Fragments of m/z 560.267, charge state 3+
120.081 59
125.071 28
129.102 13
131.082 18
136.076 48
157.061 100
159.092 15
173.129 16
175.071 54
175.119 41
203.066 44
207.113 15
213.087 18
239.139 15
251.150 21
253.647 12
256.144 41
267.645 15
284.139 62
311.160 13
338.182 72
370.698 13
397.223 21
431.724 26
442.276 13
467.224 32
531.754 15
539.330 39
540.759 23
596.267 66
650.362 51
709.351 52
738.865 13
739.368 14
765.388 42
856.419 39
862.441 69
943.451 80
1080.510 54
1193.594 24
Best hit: SDPWLHSFLEEYR
Confidence in the match: near certain, 99%
Modifications: none
Elemental formula: C78H107N19O23
Calculated mass: 1677.7787 Da
Share of listed intensity explained: 65%
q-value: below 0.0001
Protein match: Peroxisomal bifunctional enzyme (ehhadh, A0A8C4NT06)
Measured neutral mass: 1677.779 Da
Order not shown by the fragments: S1-D2, P3-W4
Annotation:
- y7, 943.451
- y2, 338.182
- y4, 596.267
- PW internal, 284.139
- imm. F, 120.081
- y8, 1080.510
- a2, 175.071
- y5, 709.351
- imm. Y, 136.076
- b2, 203.066
- y1, 175.119
- PW-CO internal, 256.144
- y6, 856.419
- y3, 467.224
- y9, 1193.594
- y8^2, 540.759
- PWL internal, 397.223
- LH internal, 251.150
- DP internal, 213.087
- imm. W, 159.092
- y8-H2O^2, 531.754
- y11^2 13C, 739.368
- y11^2, 738.865

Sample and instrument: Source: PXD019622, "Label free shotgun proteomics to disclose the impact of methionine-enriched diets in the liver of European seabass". The specimen is from Dicentrarchus labrax. Conditions of this sample: material: liver; time: 85 days of feeding. Proteins were digested with trypsin. For these measurements the instrument was Q Exactive.